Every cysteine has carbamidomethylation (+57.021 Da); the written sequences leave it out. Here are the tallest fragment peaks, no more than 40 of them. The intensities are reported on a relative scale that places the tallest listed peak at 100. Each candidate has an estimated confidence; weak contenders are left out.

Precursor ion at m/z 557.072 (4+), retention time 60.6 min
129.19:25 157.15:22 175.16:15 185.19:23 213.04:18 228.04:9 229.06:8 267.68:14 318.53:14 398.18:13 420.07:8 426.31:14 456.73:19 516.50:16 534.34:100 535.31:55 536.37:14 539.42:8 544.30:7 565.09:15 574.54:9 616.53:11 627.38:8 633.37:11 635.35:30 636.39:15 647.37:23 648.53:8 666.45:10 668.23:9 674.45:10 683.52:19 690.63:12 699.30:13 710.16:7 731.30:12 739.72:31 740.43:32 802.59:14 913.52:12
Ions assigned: 534.34 -> y4; 740.43 -> b7; 739.72 -> b14++; 635.35 -> y5; 647.37 -> b12++; 185.19 -> a2; 157.15 -> y1-H2O; 683.52 -> b6; 213.04 -> b2; 175.16 -> y1; 636.39 -> y5 M+1; 267.68 -> y4++
Call: IVKLNDGVKLPDANITPVYR
Confidence: 0.99
Not ruled out: none found
Modifications: none; Theoretical neutral mass: 2224.2580 Da; Explained intensity: 48%; Backbone bonds with an ion: 8 of 19; Observed mass: 2224.259 Da

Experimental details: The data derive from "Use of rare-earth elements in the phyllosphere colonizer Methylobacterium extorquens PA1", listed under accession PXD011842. Sample organism: Methylorubrum extorquens PA1. Recorded for this sample: strain: PA1; material: bacterial cells; setting: in planta (Arabidopsis thaliana phyllosphere). The digestion used trypsin. Spectra were recorded on Orbitrap Fusion using HCD fragmentation. Fragment tolerance: 0.5 m/z.